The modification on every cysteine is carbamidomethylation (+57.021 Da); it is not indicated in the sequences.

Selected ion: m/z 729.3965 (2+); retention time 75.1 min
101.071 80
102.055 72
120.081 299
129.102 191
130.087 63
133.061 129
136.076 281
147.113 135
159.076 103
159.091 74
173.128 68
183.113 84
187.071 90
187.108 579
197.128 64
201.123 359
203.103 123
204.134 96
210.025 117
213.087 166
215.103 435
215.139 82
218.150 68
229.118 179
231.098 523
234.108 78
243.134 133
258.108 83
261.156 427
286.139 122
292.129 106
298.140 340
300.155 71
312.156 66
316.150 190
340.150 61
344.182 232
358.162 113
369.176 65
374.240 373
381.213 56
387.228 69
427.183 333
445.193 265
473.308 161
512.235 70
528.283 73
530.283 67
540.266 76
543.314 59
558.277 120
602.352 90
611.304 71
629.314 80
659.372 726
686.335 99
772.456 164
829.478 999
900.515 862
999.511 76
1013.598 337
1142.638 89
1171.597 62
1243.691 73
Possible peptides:
1. DVTELAGIGEVLGGK (prob. 0.99)
PTMs: none
Calculated monoisotopic mass: 1456.7773 Da
Backbone bonds with an ion: 13 of 14
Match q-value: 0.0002
Precursor neutral mass: 1456.778 Da
Stretches of unproven order: D1-V2
Peak labels: 829.478 y9; 900.515 y10; 659.372 y7; 187.108 a2; 231.098 internal-TE; 215.103 b2; 261.156 y3; 374.240 y4; 201.123 internal-VT; 298.140 b3-H2O; 1013.598 y11; 427.183 b4-H2O; 445.193 b4; 344.182 internal-TEL; 129.102 y1-H2O; 316.150 b3; 229.118 internal-EV; 213.087 internal-TE-H2O; 772.456 y8; 473.308 y5; 147.113 y1; 243.134 internal-EL; 203.103 internal-TE-CO; 286.139 internal-GEV; 558.277 b5; 159.076 internal-GE-CO; 686.335 b7; 204.134 y2; 602.352 y6; 187.071 internal-GE; 1142.638 y12; 183.113 internal-VT-H2O; 215.139 internal-EL-CO; 629.314 b6; 540.266 b5-H2O; 1243.691 y13; 102.055 immonium E; 300.155 internal-IGE; 611.304 b6-H2O; 173.128 internal-VT-CO; 530.283 a5; 130.087 y1-NH3

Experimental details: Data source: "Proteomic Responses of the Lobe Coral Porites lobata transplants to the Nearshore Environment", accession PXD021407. Sampled organism(s): Porites lobata. Sample details: material: coral fragment; extract: host S9 post-mitochondrial protein fraction, tryptic digest. Digestion: trypsin. Which instrument and fragmentation? Q Exactive and HCD.